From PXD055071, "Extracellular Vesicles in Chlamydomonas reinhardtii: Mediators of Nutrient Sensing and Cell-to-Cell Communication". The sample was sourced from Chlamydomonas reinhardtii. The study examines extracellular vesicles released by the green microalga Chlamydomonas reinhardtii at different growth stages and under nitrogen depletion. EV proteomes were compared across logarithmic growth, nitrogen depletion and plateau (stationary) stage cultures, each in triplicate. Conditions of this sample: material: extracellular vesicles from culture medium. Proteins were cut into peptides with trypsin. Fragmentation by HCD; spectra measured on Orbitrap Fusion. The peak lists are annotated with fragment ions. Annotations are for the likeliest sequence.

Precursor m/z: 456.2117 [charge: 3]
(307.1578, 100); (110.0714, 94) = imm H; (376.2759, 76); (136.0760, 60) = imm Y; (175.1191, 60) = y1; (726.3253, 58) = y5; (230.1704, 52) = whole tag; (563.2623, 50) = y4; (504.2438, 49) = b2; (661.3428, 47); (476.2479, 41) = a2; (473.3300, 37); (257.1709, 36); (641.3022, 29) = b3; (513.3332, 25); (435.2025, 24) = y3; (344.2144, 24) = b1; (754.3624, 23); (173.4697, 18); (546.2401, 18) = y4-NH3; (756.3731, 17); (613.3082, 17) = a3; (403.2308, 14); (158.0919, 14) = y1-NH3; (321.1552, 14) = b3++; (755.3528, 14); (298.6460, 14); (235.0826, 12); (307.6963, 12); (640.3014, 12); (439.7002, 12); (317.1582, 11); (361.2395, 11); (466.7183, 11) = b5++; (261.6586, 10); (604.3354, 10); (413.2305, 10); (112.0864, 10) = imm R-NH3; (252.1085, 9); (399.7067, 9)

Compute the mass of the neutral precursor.
1365.613 Da, i.e. (m/z − 1.00728) × 3.

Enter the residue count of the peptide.
It contains 8 residues.

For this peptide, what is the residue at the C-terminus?
R, that is, arginine.

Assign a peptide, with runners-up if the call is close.
(tmt)-NC(cam)HYQMER 99%

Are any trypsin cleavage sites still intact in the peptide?
It has none.

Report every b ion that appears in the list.
b1, b2, b3 and b5.

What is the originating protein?
Small ribosomal subunit protein uS2 (CHLREDRAFT_126059, A8IB25), residues 24 to 31.